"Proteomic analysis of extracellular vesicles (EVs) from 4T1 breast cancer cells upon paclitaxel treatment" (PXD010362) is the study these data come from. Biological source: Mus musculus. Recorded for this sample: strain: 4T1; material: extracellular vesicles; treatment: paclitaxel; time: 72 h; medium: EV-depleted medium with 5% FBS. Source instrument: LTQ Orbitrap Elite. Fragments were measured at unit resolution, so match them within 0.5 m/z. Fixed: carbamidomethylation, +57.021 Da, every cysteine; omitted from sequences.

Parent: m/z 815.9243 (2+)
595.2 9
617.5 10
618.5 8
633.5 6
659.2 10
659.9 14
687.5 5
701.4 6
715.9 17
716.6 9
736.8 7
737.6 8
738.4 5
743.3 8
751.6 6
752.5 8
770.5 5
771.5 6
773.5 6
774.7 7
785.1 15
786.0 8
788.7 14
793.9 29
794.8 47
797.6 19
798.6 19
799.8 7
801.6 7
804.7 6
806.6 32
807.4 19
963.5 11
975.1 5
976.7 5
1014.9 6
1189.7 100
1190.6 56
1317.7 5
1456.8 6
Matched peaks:
m/z 617.5: y5
m/z 715.9: y12++
m/z 716.6: y6
m/z 737.6: b7-H2O
m/z 806.6: parent-H2O++
m/z 963.5: y8
m/z 1014.9: b9
m/z 1189.7: y10
m/z 1190.6: y10 M+1
m/z 1317.7: y11
m/z 1456.8: b13
First choice: TVIKPESCVPCGKR (99%)
Precursor error: +0.6 ppm
Share of listed intensity explained: 45%
Cleavages seen: 7 of 13
Residues whose order the peaks leave open: T1-V2, P5-E6, S7-C8, P10-K13